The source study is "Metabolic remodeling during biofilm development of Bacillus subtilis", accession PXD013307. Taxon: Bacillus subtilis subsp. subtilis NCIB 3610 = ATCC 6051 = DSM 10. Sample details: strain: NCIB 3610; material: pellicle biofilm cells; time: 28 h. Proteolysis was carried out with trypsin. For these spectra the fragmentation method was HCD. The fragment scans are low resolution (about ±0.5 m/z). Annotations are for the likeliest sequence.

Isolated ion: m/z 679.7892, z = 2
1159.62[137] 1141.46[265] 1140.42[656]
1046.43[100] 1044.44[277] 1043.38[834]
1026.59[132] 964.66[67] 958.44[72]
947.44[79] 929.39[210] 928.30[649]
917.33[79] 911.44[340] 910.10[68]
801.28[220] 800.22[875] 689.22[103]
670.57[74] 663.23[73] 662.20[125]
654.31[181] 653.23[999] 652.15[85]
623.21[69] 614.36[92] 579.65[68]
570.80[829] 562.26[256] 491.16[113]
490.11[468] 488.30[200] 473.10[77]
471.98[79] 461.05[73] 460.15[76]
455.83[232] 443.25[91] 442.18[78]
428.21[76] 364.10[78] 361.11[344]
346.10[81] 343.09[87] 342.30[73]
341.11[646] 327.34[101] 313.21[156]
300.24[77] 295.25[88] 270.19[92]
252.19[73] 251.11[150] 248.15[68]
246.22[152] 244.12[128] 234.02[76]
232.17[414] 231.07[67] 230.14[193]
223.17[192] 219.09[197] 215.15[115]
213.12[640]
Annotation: {"y2": 232.17, "y3": 361.11, "y4": 490.11, "y5": 653.23, "y5(2+)": 327.34, "y6": 800.22, "y7": 928.30, "y8": 1043.38, "y9": 1140.42, "y9(2+)": 570.80, "y10(2+)": 614.36, "b2": 219.09, "y2-NH3": 215.15, "y3-H2O": 343.09, "y7-H2O(2+)": 455.83, "b6-NH3": 689.22, "y4 13C": 491.16, "y5 13C": 654.31, "y6 13C": 801.28, "y7 13C": 929.39, "y8 13C": 1044.44, "y9 13C": 1141.46}
Sequence: MSPDQFYEEGR
Est. probability: 0.99
Also possible: none
PTMs: none | Theoretical neutral mass: 1357.5609 Da | Precursor error: +2.2 ppm | Intensity explained: 60% | Species: Bacillus subtilis | Observed mass: 1357.564 Da